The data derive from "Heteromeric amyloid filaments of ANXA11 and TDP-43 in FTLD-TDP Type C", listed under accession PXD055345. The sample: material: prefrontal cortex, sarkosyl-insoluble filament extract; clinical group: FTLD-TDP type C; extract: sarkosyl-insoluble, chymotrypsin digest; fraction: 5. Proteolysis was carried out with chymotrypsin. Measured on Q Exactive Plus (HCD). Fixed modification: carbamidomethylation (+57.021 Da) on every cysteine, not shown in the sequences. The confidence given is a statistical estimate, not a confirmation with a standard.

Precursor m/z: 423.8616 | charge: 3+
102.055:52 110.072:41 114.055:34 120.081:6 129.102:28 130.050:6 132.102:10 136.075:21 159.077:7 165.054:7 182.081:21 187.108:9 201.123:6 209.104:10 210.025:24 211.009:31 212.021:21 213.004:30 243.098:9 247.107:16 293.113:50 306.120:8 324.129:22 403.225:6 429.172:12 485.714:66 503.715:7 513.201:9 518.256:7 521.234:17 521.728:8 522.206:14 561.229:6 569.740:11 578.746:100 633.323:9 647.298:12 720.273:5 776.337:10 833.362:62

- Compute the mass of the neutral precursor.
  In daltons, 1268.563, from (m/z − 1.00728) × 3.

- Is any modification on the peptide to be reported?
  The answer is no.

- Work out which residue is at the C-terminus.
  L/I, leucine or isoleucine.

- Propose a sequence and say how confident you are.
  LDAHGEEDRDL
Confidence: almost certain, 99%

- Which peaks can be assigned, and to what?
  102.055 → immonium E
110.072 → immonium H
132.102 → y1
201.123 → a2
209.104 → internal AH
324.129 → internal DAH
403.225 → y3
485.714 → y8++
503.715 → b9-NH3++
518.256 → y4
521.234 → y9++
561.229 → b10-NH3++
569.740 → b10++
578.746 → y10++
647.298 → y5
776.337 → y6
833.362 → y7

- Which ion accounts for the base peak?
  m/z 578.746 = y10++; the last 10 residues (DAHGEEDRDL), charge 2+.